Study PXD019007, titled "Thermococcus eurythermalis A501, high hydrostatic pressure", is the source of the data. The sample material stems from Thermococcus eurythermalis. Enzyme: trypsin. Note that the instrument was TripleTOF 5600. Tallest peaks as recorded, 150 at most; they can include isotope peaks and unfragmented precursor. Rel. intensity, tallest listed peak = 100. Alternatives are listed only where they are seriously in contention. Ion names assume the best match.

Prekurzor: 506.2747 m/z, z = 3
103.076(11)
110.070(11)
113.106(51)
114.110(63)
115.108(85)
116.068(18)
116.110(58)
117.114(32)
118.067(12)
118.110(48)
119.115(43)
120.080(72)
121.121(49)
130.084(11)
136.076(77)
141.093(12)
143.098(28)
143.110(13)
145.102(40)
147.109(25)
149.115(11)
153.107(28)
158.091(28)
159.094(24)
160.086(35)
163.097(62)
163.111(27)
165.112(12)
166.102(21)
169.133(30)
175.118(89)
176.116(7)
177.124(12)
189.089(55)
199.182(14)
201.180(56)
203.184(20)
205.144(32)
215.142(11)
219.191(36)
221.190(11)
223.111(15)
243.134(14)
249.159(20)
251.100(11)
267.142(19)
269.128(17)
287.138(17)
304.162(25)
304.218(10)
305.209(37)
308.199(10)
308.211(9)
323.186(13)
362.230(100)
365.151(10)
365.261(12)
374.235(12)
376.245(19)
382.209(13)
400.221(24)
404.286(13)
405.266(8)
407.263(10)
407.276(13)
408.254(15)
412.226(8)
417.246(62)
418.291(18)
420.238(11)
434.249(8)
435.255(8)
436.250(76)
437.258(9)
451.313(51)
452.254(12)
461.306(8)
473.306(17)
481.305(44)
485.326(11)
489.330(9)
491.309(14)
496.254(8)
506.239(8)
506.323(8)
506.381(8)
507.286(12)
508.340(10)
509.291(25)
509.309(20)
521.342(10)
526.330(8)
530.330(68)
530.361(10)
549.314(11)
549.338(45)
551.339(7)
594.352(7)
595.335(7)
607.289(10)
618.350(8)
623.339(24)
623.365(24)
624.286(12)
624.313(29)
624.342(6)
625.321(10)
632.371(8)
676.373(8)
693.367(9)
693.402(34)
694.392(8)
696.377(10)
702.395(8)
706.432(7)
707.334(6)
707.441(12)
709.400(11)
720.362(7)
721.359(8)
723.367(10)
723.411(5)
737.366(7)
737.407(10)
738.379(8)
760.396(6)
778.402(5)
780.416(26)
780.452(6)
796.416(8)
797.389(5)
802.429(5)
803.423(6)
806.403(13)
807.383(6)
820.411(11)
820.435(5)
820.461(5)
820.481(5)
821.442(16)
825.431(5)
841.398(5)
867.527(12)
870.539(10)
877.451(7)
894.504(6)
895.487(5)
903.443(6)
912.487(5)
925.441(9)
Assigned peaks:
y1	175.118
y2	304.162
y3	417.246
y4	530.330
y5	693.402
y6	780.416
b1	362.230
b2	509.309
b3	623.339
y1-NH3	158.091
y2-NH3	287.138
y3-NH3	400.221
y5-NH3	676.373
y6-NH3^2	382.209
y7-NH3	877.451
y8-NH3^2	496.254
b4-NH3	720.362
b5-H2O	806.403
b5-NH3	807.383
a2	481.305
immonium Y	136.076
tag reporter	113.106
tag reporter	114.110
tag reporter	115.108
tag reporter	116.110
tag reporter	117.114
tag reporter	118.110
tag reporter	119.115
tag reporter	121.121
Call: (itraq8)-GFNNSYILER, highly likely, 90%
Modified residues: an iTRAQ 8-plex tag on the N-terminus
Chemical formula: C61[13C]7H105N18[15N]O20
Calculated mass: 1515.7988 Da
From protein: Bacterial type II secretion system protein E domain-containing protein (TEU_11600, A0A097QWR4)
Protein's organism: Thermococcus eurythermalis
Observed mass: 1515.802 Da
Residues whose order the peaks leave open: none